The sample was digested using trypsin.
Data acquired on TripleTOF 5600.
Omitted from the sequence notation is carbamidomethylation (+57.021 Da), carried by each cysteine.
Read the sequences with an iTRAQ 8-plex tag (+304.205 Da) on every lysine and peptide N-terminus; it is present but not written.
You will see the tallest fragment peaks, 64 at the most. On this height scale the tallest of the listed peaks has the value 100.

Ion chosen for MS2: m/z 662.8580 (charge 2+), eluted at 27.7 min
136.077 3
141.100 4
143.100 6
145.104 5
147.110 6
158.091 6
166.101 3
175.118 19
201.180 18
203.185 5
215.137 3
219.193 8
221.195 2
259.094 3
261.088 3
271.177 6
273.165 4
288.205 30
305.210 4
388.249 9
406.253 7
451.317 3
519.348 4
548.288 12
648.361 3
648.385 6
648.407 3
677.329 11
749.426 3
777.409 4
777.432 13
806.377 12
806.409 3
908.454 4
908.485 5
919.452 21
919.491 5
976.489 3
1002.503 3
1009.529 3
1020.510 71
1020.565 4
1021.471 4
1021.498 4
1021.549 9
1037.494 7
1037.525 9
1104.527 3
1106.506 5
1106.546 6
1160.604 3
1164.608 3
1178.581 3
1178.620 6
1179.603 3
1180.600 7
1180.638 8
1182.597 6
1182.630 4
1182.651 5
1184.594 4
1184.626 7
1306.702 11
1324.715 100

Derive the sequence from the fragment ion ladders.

Precursor m/z 662.8580 at 2+ works out to 1323.701 Da neutral mass.

y series, C-terminal residue first, counted from water plus a proton (19.018):
y1 175.118: +156.100 = R
y2 288.205: +113.087 = L/I
y4 548.288: +260.083 = a gap consistent with E + M
y5 677.329: +129.041 = E
y6 806.377: +129.048 = E
y7 919.452: +113.075 = L/I
Last y ion to whole peptide (MH+): 405.26 = T with the terminal +304.21

From a start of one proton (1.007), the b ions read from the N-terminal end:
b1 406.253: +405.246 = T with the terminal +304.21
b2 519.348: +113.095 = L/I
b3 648.385: +129.037 = E
b4 777.432: +129.047 = E
b5 908.485: +131.053 = M
b6 1037.525: +129.040 = E
Last b ion to whole peptide (MH+, less water): 269.17 = a gap consistent with L/I + R

Match: TLEEMELR, calculated mass 1323.701 Da. The masses do not tell L from I, so that choice is not read from the ladders.

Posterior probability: 99%
Assignments: y(1) (175.118), y(2) (288.205), y(4) (548.288), y(5) (677.329), y(6) (806.377), y(7) (919.452), b(1) (406.253), b(2) (519.348), b(3) (648.385), b(4) (777.432), b(5) (908.485), b(6) (1037.525), y(1)-NH3 (158.091), y(2)-NH3 (271.177), precursor (1324.715)